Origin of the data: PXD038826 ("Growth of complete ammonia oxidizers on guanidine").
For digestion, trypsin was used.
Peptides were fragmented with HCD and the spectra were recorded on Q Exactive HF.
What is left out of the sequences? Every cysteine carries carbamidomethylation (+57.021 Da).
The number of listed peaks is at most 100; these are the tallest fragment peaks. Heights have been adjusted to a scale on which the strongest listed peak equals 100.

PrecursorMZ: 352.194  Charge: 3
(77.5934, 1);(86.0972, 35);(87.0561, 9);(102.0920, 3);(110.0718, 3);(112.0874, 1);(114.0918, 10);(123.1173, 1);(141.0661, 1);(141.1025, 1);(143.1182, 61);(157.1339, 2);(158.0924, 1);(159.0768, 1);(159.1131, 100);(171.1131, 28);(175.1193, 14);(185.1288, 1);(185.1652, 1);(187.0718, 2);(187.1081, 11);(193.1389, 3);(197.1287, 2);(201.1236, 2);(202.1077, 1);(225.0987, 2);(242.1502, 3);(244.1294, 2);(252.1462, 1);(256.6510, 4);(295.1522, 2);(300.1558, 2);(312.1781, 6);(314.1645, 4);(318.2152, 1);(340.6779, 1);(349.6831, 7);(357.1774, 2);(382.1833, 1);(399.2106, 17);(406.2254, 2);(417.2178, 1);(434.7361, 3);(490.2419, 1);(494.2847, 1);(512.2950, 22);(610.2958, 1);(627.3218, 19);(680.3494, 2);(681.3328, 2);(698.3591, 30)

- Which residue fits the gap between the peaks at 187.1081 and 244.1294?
  Difference 57.0213, in line with glycine (G) (residue mass 57.0215).

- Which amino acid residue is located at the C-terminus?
  R (arginine).

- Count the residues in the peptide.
  Its length is 10 residues.

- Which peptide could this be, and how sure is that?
  SVGLADLSHR - 99%

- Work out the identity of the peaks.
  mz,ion
175.1193,y1
312.1781,y2
399.2106,y3
512.2950,y4
256.6510,y4++
627.3218,y5
314.1645,y5++
698.3591,y6
349.6831,y6++
406.2254,y7++
434.7361,y8++
187.1081,b2
244.1294,b3
158.0924,y1-NH3
295.1522,y2-NH3
382.1833,y3-NH3
494.2847,y4-H2O
610.2958,y5-NH3
680.3494,y6-H2O
681.3328,y6-NH3
340.6779,y6-H2O++
159.1131,a2
143.1182,int. GL-CO
157.1339,int. LA-CO
159.0768,int. AD-CO
171.1131,int. GL
185.1288,int. LA
187.0718,int. AD
201.1236,int. LS
225.0987,int. SH
242.1502,int. GLA
300.1558,int. LAD
357.1774,int. GLAD
86.0972,imm L/I
110.0718,imm H
112.0874,imm R-NH3

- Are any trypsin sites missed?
  Missed sites: 0.

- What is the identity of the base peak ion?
  The peak at m/z 159.1131 comes from a2, that is, the first 2 residues (SV), charge 1+, minus CO.

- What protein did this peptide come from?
  Putative Aminomethyltransferase (NITINOP_1918, A0A0S4KUS6), residues 42 to 51.

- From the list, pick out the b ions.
  b2 and b3.